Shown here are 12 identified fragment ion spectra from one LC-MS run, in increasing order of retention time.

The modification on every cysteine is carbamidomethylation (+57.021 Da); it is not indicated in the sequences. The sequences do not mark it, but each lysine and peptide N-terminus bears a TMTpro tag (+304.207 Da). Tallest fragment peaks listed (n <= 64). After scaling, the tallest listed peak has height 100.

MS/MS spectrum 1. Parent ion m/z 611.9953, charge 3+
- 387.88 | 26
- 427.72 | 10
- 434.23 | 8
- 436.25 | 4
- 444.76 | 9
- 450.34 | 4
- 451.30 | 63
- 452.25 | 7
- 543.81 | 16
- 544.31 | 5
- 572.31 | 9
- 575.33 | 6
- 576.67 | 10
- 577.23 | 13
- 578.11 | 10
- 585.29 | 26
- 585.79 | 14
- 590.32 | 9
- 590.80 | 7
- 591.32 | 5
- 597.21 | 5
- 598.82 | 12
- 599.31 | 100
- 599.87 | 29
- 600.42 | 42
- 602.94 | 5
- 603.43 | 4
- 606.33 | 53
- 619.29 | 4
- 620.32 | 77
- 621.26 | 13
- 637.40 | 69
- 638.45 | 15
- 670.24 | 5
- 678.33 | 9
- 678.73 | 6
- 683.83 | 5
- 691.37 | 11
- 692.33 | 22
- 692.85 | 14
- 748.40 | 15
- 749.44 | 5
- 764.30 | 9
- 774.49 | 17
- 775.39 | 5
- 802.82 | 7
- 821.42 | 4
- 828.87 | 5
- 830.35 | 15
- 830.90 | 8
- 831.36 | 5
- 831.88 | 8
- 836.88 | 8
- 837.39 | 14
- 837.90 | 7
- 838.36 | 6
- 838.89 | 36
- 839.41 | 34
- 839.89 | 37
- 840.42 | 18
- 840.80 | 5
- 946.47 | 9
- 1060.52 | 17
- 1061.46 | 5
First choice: EADAGPTNHWK (firm)
Marked peaks: 387.88 = y3^2+ | 434.23 = b1 | 444.76 = y4^2+ | 451.30 = y1 | 452.25 = y1 M+1 | 543.81 = y6^2+ | 572.31 = y7^2+ | 590.32 = b9-18^2+ | 599.31 = b9^2+ | 606.33 = prec-18^3+ | 620.32 = b3 | 621.26 = b3 M+1 | 637.40 = y2 | 638.45 = y2 M+1 | 691.37 = b4 | 748.40 = b5 | 749.44 = b5 M+1 | 774.49 = y3 | 775.39 = y3 M+1 | 946.47 = b7 | 1060.52 = b8 | 1061.46 = b8 M+1

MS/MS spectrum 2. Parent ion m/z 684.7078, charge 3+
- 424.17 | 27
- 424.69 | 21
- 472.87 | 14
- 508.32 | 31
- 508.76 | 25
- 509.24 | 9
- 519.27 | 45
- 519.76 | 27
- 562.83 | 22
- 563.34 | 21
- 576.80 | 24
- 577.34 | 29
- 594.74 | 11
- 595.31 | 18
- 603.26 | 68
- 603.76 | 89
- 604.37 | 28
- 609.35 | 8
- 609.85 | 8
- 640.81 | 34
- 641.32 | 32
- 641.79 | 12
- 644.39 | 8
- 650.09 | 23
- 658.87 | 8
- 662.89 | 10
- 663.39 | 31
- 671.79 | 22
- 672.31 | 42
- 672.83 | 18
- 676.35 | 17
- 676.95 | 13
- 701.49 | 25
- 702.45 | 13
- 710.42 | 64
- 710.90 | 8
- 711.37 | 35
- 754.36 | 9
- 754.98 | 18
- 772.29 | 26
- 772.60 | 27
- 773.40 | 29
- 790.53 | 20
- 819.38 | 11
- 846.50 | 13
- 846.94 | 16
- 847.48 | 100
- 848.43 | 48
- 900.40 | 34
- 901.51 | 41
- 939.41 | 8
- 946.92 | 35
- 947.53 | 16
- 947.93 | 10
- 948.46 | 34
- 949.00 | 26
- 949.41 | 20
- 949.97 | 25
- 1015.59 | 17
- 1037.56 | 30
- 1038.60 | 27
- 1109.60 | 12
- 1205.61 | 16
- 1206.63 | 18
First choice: YIEHPAHQAGVALWR (firm)
Marked peaks: 472.87 = b5^2+ | 508.32 = b6^2+ | 519.27 = y9^2+ | 563.34 = b2-18 | 576.80 = b7^2+ | 603.76 = y11^2+ | 640.81 = b8^2+ | 644.39 = y5 | 672.31 = y12^2+ | 676.35 = b9^2+ | 701.49 = y6 | 702.45 = y6 M+1 | 710.42 = b3 | 754.36 = b11^2+ | 772.60 = y7 | 846.94 = b13^2+ | 847.48 = b4 | 848.43 = b4 M+1 | 900.40 = y8 | 939.41 = b14^2+ | 1015.59 = b6 | 1037.56 = y9 | 1205.61 = y11

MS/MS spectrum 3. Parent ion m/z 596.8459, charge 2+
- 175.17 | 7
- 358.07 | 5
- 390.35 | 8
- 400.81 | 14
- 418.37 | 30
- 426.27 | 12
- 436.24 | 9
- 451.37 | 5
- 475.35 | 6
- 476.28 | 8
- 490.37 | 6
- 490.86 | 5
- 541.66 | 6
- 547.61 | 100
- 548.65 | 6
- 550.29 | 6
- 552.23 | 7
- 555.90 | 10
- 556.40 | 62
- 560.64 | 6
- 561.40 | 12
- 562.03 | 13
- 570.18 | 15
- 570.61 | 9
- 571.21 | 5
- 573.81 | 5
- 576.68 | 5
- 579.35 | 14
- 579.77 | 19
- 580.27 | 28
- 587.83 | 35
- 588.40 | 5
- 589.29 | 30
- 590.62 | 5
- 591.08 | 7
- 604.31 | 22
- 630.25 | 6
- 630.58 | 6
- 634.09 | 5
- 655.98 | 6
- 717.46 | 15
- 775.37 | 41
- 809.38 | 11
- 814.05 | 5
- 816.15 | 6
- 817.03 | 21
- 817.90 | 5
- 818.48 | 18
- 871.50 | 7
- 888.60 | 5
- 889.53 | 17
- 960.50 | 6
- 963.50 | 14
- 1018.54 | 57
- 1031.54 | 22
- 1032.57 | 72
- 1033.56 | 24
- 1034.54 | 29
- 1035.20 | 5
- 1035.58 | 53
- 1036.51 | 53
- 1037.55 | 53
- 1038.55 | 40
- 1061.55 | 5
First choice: LGELTAER (firm)
Marked peaks: 175.17 = y1 | 358.07 = y3-17 | 390.35 = a1 | 418.37 = b1 | 475.35 = b2 | 476.28 = y4 | 587.83 = prec-18^2+ | 589.29 = y5 | 604.31 = b3 | 717.46 = b4 | 775.37 = y7 | 818.48 = b5 | 871.50 = b6-18 | 889.53 = b6 | 1018.54 = b7

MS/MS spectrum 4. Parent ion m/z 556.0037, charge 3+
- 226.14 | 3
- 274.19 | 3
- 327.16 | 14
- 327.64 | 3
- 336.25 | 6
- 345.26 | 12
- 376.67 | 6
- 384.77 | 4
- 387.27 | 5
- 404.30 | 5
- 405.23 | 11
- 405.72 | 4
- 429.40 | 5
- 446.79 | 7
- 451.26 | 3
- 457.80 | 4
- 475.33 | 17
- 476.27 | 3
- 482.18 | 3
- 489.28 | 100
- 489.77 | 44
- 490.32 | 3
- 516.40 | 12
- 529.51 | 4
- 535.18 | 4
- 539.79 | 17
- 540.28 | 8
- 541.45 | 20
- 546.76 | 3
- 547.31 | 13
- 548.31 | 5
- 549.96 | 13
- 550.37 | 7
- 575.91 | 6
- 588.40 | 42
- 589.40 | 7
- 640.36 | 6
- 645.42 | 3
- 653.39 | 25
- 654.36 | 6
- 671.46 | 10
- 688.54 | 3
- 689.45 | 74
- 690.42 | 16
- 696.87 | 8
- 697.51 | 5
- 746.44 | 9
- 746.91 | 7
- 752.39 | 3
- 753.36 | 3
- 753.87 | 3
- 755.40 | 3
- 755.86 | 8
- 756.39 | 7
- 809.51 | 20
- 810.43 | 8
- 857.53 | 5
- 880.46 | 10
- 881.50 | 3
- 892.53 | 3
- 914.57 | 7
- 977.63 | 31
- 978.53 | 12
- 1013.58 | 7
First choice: VAITPAGVHELVR (firm)
Marked peaks: 274.19 = y2 | 327.16 = y5^2+ | 345.26 = b4^2+ | 376.67 = y6^2+ | 387.27 = y3 | 404.30 = b1 | 405.23 = y7^2+ | 429.40 = b6^2+ | 457.80 = b7^2+ | 475.33 = b2 | 476.27 = b2 M+1 | 489.28 = y9^2+ | 516.40 = y4 | 539.79 = y10^2+ | 575.91 = b9^2+ | 588.40 = b3 | 589.40 = b3 M+1 | 640.36 = b10^2+ | 653.39 = y5 | 654.36 = y5 M+1 | 671.46 = b4-18 | 689.45 = b4 | 690.42 = b4 M+1 | 746.44 = b12^2+ | 752.39 = y6 | 809.51 = y7 | 810.43 = y7 M+1 | 857.53 = b6 | 880.46 = y8 | 881.50 = y8 M+1 | 914.57 = b7 | 977.63 = y9 | 978.53 = y9 M+1 | 1013.58 = b8

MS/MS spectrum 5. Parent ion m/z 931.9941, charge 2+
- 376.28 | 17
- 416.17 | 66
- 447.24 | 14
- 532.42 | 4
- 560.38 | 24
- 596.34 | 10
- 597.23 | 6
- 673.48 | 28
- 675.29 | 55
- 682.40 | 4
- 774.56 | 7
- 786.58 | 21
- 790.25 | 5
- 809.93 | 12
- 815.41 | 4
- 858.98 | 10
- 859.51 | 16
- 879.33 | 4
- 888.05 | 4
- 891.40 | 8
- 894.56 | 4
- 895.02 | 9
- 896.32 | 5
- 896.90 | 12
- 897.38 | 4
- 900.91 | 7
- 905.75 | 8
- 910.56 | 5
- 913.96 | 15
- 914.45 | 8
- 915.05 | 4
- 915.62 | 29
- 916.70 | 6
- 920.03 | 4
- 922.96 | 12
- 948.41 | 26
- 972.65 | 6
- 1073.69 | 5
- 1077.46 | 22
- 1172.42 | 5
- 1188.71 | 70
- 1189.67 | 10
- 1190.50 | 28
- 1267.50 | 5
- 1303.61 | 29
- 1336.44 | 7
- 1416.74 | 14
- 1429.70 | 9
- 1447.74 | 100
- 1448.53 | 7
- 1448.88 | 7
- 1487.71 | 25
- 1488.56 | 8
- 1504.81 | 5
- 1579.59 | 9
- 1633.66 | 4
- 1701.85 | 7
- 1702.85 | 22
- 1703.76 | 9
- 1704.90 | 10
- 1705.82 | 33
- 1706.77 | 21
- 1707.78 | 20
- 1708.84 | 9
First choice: AALLLEGTDGSDGPSR (firm)
Marked peaks: 376.28 = b1 | 416.17 = y4 | 447.24 = b2 | 532.42 = a3 | 560.38 = b3 | 673.48 = b4 | 675.29 = y7 | 786.58 = b5 | 790.25 = y8 | 891.40 = y9 | 915.62 = b6 | 916.70 = b6 M+1 | 922.96 = prec-18^2+ | 948.41 = y10 | 972.65 = b7 | 1073.69 = b8 | 1077.46 = y11 | 1172.42 = y12-18 | 1188.71 = b9 | 1189.67 = b9 M+1 | 1190.50 = y12 | 1303.61 = y13 | 1416.74 = y14 | 1429.70 = b12-18 | 1447.74 = b12 | 1487.71 = y15 | 1488.56 = y15 M+1 | 1504.81 = b13

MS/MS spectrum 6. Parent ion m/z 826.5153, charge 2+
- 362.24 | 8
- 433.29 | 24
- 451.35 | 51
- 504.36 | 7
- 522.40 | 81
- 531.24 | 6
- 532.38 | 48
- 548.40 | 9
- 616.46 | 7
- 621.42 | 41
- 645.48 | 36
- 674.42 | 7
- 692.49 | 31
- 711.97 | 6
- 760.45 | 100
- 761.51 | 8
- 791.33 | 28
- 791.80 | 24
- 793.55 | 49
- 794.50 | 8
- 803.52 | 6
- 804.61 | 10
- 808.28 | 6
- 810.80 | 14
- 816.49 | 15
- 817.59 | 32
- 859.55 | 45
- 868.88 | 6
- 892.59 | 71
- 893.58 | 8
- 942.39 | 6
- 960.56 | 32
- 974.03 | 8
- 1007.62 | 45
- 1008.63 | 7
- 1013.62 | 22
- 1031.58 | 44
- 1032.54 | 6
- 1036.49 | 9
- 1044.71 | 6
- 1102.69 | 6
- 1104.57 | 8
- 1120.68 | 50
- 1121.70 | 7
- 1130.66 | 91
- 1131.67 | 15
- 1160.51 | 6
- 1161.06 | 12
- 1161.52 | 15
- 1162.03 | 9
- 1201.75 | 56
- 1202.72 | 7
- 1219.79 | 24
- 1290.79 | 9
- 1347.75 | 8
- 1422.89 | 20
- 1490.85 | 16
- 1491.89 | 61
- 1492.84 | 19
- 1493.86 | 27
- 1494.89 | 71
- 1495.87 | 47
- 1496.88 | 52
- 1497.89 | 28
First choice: GAVLDVTAVAK (firm)
Marked peaks: 362.24 = b1 | 433.29 = b2 | 451.35 = y1 | 522.40 = y2 | 532.38 = b3 | 621.42 = y3 | 645.48 = b4 | 674.42 = y4-18 | 692.49 = y4 | 760.45 = b5 | 761.51 = b5 M+1 | 793.55 = y5 | 794.50 = y5 M+1 | 817.59 = prec-18^2+ | 859.55 = b6 | 892.59 = y6 | 893.58 = y6 M+1 | 960.56 = b7 | 1007.62 = y7 | 1008.63 = y7 M+1 | 1013.62 = b8-18 | 1031.58 = b8 | 1032.54 = b8 M+1 | 1120.68 = y8 | 1121.70 = y8 M+1 | 1130.66 = b9 | 1131.67 = b9 M+1 | 1201.75 = b10 | 1219.79 = y9 | 1290.79 = y10

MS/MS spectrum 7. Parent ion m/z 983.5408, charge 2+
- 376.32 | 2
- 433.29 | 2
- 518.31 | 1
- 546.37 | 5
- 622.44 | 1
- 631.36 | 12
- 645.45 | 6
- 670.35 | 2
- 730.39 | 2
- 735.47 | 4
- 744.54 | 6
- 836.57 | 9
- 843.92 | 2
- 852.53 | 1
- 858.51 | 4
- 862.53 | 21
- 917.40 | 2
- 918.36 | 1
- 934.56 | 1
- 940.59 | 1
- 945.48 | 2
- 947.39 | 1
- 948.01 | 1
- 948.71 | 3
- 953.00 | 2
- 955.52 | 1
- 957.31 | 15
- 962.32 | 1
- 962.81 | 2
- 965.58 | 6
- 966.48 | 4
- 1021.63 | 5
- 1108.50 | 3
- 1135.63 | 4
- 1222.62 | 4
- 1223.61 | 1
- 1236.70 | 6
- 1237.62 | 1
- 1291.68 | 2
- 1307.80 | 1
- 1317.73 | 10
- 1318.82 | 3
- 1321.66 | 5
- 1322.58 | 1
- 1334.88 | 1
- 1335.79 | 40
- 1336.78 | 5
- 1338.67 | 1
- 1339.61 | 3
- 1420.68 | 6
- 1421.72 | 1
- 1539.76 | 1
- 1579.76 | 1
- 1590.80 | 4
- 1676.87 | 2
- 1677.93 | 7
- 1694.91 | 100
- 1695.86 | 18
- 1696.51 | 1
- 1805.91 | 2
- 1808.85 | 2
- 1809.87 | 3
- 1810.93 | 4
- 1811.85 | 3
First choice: AGIVVNYNTVPFDPR (firm)
Marked peaks: 376.32 = b1 | 433.29 = b2 | 546.37 = b3 | 631.36 = y5 | 645.45 = b4 | 730.39 = y6 | 744.54 = b5 | 858.51 = b6 | 945.48 = y8 | 1021.63 = b7 | 1108.50 = y9 | 1135.63 = b8 | 1222.62 = y10 | 1223.61 = y10 M+1 | 1236.70 = b9 | 1237.62 = b9 M+1 | 1317.73 = b10-18 | 1321.66 = y11 | 1322.58 = y11 M+1 | 1335.79 = b10 | 1336.78 = b10 M+1 | 1420.68 = y12 | 1421.72 = y12 M+1 | 1590.80 = y14 | 1676.87 = b13-18 | 1677.93 = b13-17 | 1694.91 = b13 | 1695.86 = b13 M+1

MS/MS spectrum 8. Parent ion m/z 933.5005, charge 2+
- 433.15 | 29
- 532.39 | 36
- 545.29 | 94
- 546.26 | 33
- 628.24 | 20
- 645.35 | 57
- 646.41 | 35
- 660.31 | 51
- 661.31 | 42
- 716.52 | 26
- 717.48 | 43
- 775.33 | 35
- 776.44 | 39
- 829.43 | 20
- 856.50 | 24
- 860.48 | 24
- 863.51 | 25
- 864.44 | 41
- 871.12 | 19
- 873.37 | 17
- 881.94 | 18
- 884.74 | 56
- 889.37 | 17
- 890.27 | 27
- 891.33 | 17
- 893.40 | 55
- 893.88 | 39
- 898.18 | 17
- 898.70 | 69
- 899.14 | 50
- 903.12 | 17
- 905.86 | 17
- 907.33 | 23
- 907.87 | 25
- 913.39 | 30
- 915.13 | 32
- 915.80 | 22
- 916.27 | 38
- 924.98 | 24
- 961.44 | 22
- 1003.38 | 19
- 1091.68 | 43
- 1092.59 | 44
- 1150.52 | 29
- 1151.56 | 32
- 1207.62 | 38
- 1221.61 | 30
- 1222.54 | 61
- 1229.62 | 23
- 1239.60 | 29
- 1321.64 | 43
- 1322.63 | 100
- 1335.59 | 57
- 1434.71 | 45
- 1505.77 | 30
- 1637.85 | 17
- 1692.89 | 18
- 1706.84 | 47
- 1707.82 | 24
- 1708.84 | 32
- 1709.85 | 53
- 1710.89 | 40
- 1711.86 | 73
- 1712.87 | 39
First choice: GAVIAFLDDDAVAER (firm)
Marked peaks: 433.15 = b2 | 532.39 = b3 | 545.29 = y5 | 546.26 = y5 M+1 | 645.35 = b4 | 660.31 = y6 | 716.52 = b5 | 717.48 = y13^2+ | 775.33 = y7 | 863.51 = b6 | 873.37 = y8-17 | 890.27 = y8 | 891.33 = y8 M+1 | 1003.38 = y9 | 1091.68 = b8 | 1150.52 = y10 | 1221.61 = y11 | 1321.64 = b10

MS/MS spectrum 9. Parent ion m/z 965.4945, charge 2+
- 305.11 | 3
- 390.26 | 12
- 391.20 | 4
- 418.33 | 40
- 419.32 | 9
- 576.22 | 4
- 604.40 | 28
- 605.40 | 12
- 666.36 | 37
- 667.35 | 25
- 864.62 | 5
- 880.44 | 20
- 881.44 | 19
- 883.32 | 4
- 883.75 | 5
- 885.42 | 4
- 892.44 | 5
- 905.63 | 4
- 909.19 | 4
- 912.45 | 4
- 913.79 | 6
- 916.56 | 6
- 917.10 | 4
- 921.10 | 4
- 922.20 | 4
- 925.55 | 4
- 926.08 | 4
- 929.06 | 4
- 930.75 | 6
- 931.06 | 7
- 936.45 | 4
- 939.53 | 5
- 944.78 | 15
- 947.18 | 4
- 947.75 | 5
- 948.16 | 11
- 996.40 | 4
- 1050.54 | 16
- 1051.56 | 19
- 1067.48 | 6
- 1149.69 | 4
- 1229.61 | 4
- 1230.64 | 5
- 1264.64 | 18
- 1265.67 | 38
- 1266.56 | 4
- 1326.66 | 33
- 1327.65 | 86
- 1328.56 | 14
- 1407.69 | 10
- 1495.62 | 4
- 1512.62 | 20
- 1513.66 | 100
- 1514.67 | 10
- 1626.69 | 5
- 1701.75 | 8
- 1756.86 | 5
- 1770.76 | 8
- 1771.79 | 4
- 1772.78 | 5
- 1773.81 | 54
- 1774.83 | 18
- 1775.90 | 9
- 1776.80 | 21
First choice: IWPYADVDAAWYR (firm)
Marked peaks: 390.26 = a1 | 418.33 = b1 | 419.32 = b1 M+1 | 604.40 = b2 | 605.40 = b2 M+1 | 666.36 = y5 | 864.62 = b4 | 880.44 = y7 | 1050.54 = b6 | 1149.69 = b7 | 1229.61 = y10 | 1264.64 = b8 | 1326.66 = y11 | 1495.62 = y12-17 | 1512.62 = y12

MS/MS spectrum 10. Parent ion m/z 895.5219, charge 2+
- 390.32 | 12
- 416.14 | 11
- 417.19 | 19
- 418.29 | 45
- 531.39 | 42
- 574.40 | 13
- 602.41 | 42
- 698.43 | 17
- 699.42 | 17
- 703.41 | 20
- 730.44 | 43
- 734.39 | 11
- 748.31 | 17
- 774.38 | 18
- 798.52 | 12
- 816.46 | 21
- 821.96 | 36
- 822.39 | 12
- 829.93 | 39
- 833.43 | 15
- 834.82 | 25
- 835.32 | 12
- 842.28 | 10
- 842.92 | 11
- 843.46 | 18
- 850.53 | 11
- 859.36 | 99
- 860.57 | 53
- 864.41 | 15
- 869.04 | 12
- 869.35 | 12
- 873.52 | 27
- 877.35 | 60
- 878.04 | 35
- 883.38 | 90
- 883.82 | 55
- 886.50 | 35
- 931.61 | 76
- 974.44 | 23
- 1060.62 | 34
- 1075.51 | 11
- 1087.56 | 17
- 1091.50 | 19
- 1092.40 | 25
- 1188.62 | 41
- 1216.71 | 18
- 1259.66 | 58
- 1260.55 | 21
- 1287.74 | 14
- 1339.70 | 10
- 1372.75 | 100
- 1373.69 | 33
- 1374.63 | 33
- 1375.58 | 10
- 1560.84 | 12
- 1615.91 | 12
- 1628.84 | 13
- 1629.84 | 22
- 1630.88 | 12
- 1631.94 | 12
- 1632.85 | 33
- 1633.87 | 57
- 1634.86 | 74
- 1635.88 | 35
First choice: LLATLDEGVATLNR (firm)
Marked peaks: 390.32 = a1 | 418.29 = b1 | 531.39 = b2 | 574.40 = a3 or y5 | 602.41 = b3 | 703.41 = b4 | 730.44 = y7 | 798.52 = b5-18 | 816.46 = b5 | 859.36 = y8 | 886.50 = prec-18^2+ | 931.61 = b6 | 974.44 = y9 | 1060.62 = b7 | 1087.56 = y10 | 1188.62 = y11 | 1216.71 = b9 | 1259.66 = y12 | 1260.55 = y12 M+1 | 1287.74 = b10 | 1372.75 = y13 | 1373.69 = y13 M+1 | 1615.91 = b13

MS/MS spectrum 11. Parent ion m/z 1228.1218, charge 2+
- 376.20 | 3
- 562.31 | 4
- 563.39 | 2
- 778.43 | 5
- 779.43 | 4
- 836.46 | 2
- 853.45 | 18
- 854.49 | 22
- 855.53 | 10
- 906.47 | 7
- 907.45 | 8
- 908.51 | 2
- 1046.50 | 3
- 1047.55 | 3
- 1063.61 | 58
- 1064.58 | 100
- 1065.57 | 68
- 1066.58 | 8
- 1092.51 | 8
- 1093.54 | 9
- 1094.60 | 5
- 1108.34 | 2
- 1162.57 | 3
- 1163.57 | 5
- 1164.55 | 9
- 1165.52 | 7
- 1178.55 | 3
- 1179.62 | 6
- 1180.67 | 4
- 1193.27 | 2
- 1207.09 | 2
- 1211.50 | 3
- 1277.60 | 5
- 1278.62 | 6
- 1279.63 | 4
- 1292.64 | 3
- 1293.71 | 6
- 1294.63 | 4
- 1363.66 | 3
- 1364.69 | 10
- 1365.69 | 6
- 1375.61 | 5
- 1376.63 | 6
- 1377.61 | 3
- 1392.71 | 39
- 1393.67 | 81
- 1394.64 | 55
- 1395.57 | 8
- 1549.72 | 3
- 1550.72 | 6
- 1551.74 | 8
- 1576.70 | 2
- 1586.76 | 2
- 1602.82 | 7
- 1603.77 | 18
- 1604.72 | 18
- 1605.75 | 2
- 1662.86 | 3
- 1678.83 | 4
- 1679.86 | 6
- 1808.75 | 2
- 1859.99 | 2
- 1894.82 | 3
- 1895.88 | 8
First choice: AWSEQWANDPLPGTYFLR (firm)
Marked peaks: 376.20 = b1 | 562.31 = b2 | 778.43 = b4 | 836.46 = y7-17 | 853.45 = y7 | 906.47 = b5 | 1046.50 = y9-17 | 1063.61 = y9 | 1064.58 = a6 | 1092.51 = b6 | 1163.57 = b7 | 1178.55 = y10 | 1277.60 = b8 | 1292.64 = y11 | 1363.66 = y12 | 1364.69 = a9 | 1375.61 = b9-17 | 1376.63 = b9-17 M+1 | 1392.71 = b9 | 1549.72 = y13 | 1602.82 = b11

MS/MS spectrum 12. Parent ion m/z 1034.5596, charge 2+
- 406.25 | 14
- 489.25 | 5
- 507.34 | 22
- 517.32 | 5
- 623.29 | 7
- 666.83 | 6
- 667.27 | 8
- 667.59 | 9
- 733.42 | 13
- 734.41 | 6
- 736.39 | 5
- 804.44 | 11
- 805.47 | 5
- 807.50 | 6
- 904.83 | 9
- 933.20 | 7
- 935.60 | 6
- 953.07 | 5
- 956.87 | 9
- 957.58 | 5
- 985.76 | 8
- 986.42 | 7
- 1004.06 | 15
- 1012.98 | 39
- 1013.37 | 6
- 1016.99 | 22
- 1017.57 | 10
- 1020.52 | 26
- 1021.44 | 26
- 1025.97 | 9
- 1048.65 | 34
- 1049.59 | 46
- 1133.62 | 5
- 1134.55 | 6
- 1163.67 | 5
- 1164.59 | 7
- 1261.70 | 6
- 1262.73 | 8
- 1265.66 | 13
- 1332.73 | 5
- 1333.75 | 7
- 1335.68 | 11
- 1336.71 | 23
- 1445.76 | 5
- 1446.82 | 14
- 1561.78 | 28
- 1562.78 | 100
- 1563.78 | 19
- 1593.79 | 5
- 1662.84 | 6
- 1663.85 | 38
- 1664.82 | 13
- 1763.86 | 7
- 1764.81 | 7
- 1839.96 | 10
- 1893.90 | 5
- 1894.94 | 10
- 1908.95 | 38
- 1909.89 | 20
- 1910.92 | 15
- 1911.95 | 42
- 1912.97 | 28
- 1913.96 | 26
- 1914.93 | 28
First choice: TTPEATDLQALFAVMR (firm)
Marked peaks: 406.25 = b1 | 489.25 = b2-18 | 507.34 = b2 | 623.29 = y5 | 733.42 = b4 | 734.41 = b4 M+1 | 736.39 = y6 | 804.44 = b5 | 805.47 = b5 M+1 | 807.50 = y7 | 935.60 = y8 | 1020.52 = b7 | 1048.65 = y9 | 1133.62 = b8 | 1163.67 = y10 | 1261.70 = b9 | 1332.73 = b10 | 1335.68 = y12 | 1445.76 = b11 | 1446.82 = y13-18 | 1561.78 = y14 | 1662.84 = y15 | 1663.85 = b13 | 1664.82 = b13 M+1 | 1893.90 = b15

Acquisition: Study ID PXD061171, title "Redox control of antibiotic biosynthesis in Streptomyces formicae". The biological source of the sample is Streptomyces formicae. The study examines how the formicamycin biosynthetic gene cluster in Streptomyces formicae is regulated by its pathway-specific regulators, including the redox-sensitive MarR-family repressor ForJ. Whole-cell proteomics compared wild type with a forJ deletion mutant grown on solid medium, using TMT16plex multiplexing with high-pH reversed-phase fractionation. Conditions of this sample: material: whole-cell biomass; medium: SFM agar; time: 5 days growth. The digestion used trypsin. MS/MS on Orbitrap Eclipse, fragmentation by CID. Low-resolution MS/MS; allow 0.5 m/z on fragment masses.